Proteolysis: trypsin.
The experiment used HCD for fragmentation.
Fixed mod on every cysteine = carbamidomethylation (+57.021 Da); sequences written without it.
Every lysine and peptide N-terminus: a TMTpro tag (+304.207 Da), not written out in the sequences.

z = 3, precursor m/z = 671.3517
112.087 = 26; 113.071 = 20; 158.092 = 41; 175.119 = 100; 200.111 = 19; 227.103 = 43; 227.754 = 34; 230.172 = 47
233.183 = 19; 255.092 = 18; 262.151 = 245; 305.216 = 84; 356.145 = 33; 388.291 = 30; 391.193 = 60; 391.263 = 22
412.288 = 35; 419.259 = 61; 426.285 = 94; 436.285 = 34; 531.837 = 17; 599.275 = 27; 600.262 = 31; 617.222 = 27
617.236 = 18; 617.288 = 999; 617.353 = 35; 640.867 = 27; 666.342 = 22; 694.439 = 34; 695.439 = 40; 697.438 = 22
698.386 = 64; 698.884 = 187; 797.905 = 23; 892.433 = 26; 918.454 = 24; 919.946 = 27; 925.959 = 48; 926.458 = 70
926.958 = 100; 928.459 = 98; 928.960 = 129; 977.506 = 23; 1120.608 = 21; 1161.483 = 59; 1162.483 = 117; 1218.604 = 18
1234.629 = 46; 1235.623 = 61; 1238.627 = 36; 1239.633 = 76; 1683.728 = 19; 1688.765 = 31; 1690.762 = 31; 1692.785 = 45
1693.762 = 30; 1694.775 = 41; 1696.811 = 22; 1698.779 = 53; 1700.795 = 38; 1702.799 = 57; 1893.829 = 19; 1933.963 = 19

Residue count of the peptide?
Residues: 12.

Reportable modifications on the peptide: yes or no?
No, none.

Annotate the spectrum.
Imm-R-NH3	112.087
y1-NH3	158.092
y1	175.119
int(PE)	227.103
y2	262.151
tag ion	305.216
int(PEE)	356.145
y3	391.193
a1	391.263
b1	419.259
b2++	426.285
b4++	531.837
y5-H2O	599.275
y5-NH3	600.262
y5	617.288
b6++	640.867
b7++	698.386
y10	1161.483

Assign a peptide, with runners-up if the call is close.
1. NKPNMSDPEESR (99%)